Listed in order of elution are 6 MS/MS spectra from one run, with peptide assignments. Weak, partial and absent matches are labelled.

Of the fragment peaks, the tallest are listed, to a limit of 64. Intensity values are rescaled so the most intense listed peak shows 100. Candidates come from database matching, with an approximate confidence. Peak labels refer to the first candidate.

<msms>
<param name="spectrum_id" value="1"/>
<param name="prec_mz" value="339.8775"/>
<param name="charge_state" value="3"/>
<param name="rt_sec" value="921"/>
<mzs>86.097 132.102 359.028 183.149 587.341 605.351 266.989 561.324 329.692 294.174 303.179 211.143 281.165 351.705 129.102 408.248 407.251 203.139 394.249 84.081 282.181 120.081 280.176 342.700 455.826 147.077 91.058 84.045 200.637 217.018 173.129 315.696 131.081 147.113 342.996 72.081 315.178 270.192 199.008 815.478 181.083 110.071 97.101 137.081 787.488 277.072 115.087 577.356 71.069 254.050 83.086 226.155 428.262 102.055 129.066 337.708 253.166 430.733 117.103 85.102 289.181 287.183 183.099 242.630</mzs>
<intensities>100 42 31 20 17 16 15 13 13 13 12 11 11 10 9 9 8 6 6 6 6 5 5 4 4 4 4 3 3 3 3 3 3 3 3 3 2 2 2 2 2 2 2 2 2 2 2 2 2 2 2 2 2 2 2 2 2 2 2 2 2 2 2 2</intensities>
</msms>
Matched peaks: imm. L/I = 86.097, imm. H = 110.071, y1 = 132.102, int. PL-CO = 183.149, y2 = 203.139, int. PL = 211.143, b2-NH3 = 253.166, b2 = 270.192, int. PLA = 282.181, b5-H2O²⁺ = 294.174, b5²⁺ = 303.179, b6-H2O²⁺ = 342.700, b6²⁺ = 351.705, b3 = 407.251, b7²⁺ = 408.248, a5 = 577.356, b5-H2O = 587.341, b5 = 605.351
Proposed sequence: IRHPTPLAL, 0.99
Modified residues: none; Calculated monoisotopic mass: 1016.6131 Da; Stretches of unproven order: I1-R2, P4-T5

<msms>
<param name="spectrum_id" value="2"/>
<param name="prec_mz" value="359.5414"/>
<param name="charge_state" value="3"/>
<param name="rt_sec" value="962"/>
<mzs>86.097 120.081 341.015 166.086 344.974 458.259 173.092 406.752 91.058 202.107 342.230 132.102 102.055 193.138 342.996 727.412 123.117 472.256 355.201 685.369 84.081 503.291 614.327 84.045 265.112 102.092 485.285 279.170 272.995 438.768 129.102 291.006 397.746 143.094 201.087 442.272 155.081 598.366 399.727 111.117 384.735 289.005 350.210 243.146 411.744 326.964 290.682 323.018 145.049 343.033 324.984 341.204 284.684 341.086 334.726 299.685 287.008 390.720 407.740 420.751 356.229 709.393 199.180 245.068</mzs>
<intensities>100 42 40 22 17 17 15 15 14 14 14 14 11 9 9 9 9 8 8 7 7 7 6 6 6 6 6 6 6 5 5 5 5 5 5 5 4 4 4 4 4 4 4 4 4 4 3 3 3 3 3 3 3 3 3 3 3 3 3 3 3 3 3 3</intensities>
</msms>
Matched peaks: imm. E-H2O = 84.045, imm. L/I = 86.097, imm. E = 102.055, imm. F = 120.081, y1 = 166.086, b4²⁺ = 243.146, y2 = 279.170, b5-H2O²⁺ = 290.682, b5²⁺ = 299.685, y3 = 350.210, b6-H2O²⁺ = 355.201, b7-H2O²⁺ = 390.720, b7²⁺ = 399.727, b4 = 485.285, b5 = 598.366, b6-H2O = 709.393, b6 = 727.412
Proposed sequence: LRSQLEAIF, 0.99
Modified residues: none; Calculated monoisotopic mass: 1075.6026 Da; Stretches of unproven order: L1-Q4

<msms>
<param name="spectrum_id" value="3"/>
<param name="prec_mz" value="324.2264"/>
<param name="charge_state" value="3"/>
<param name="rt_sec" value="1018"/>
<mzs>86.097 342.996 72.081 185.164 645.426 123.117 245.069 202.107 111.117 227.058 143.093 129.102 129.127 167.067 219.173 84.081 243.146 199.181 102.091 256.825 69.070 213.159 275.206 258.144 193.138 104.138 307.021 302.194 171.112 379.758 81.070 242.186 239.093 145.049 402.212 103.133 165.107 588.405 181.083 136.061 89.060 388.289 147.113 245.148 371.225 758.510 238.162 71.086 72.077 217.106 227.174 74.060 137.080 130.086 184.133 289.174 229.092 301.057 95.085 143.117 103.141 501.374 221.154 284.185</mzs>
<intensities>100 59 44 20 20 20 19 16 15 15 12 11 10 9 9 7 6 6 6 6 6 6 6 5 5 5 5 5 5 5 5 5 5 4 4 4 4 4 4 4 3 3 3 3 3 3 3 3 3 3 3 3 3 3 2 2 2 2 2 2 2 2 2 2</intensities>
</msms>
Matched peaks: imm. V = 72.081, y1²⁺ = 74.060, imm. K-NH3 = 84.081, imm. L/I = 86.097, y1-H2O = 129.102, y1-NH3 = 130.086, y1 = 147.113, a2 = 185.164, b2 = 213.159, int. LGS = 258.144, y2 = 275.206, int. ILGS = 371.225, y7²⁺ = 379.758, y3 = 388.289, y4 = 501.374, y5 = 588.405, y6 = 645.426, y7 = 758.510
Proposed sequence: VILGSIIKK, 0.99
Modified residues: none; Calculated monoisotopic mass: 969.6587 Da; Stretches of unproven order: V1-I2

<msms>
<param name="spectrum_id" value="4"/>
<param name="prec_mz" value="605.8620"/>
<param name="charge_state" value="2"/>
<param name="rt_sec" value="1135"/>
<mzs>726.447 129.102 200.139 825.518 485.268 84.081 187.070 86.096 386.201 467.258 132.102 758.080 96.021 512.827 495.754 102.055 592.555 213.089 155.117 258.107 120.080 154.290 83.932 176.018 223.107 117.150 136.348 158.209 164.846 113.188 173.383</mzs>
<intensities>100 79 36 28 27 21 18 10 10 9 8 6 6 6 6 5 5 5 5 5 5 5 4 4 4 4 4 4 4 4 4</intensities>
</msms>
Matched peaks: imm. K-NH3 = 84.081, imm. L/I = 86.096, imm. E = 102.055, y1 = 132.102, b2 = 187.070, int. AK = 200.139, b3 = 258.107, b4 = 386.201, b5-H2O = 467.258, b5 = 485.268, y9²⁺ = 512.827, y6 = 726.447, y7 = 825.518
Proposed sequence: GEAKVPLREVL, 0.99
Modified residues: none; Calculated monoisotopic mass: 1209.7081 Da; Stretches of unproven order: G1-E2, P6-V10

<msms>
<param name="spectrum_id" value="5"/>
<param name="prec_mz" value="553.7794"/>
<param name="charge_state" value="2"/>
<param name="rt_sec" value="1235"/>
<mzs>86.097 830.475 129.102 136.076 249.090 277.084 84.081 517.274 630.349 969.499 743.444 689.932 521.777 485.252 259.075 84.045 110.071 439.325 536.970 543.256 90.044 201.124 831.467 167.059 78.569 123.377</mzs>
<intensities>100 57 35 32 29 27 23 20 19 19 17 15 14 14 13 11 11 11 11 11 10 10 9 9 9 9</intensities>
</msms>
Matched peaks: imm. E-H2O = 84.045, imm. L/I = 86.097, int. SI = 201.124, a2 = 249.090, b2-H2O = 259.075, b2 = 277.084, y4 = 517.274, prec-CH4SO²⁺ = 521.777, y6 = 743.444, y7 = 830.475
Proposed sequence: M(ox)ESIIRNDL, 0.99
Modified residues: oxidation on M1; Calculated monoisotopic mass: 1105.5438 Da; Stretches of unproven order: M1-E2, R6-L9

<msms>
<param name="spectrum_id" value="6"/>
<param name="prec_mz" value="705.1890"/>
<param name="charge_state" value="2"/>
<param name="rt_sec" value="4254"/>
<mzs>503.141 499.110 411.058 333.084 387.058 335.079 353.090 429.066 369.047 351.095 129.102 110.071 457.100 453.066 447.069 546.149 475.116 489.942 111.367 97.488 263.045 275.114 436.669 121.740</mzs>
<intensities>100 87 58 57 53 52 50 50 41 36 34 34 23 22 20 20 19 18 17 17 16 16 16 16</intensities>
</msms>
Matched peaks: no ion series assigned
Proposed sequence: unassigned

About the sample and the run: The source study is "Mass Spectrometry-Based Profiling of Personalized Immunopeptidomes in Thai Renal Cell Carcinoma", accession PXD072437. Species: Homo sapiens. Experimental condition: material: kidney tumour tissue; clinical group: renal cell carcinoma; extract: HLA class I immunopeptides (W6/32 immunoprecipitation); fraction: 3. No digest: the peptides were measured without adding a protease. Instrument: Q Exactive HF.